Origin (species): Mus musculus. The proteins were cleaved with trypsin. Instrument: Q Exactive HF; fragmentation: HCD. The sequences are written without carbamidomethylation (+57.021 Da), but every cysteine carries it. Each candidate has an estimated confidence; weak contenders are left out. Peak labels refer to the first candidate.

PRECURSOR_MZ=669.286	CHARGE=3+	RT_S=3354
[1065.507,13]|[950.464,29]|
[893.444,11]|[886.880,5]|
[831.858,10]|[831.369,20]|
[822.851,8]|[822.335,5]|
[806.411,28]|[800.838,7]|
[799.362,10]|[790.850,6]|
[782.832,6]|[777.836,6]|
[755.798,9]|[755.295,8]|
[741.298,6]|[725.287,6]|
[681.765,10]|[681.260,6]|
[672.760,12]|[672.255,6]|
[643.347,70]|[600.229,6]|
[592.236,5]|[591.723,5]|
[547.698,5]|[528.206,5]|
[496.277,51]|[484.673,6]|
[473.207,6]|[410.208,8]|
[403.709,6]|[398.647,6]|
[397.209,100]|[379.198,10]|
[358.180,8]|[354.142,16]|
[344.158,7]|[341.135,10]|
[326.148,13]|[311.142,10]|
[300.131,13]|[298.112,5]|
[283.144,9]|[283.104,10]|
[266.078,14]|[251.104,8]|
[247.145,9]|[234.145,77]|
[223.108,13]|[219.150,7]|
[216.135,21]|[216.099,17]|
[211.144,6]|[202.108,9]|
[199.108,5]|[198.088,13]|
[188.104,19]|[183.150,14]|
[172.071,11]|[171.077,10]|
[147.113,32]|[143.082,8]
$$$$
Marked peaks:
- y1, 147.113
- int PI-CO, 183.150
- a2, 188.104
- b2-H2O, 198.088
- y3^2+, 199.108
- int PI, 211.144
- b2, 216.099
- y2-H2O, 216.135
- int FV-CO, 219.150
- int SY-CO, 223.108
- y2, 234.145
- int FV, 247.145
- int SY, 251.104
- int YF-CO, 283.144
- int YF, 311.142
- b3-H2O, 326.148
- b3, 344.158
- int PIM[+15.9949], 358.180
- y3-H2O, 379.198
- y3, 397.209
- y6^2+, 403.709
- int YFV, 410.208
- y4, 496.277
- y5, 643.347
- y6, 806.411
- y14-H2O^2+, 822.851
- y14^2+, 831.858
- y15-H2O^2+, 886.880
- y7, 893.444
- y8, 950.464
Rank 1: NTQPIM[+15.9949]DTDGSYFVYSK plus an aluminium ion in place of three protons (+23.958 Da), site not determined
Reliability: 85%
Neutral mass: 2004.836 Da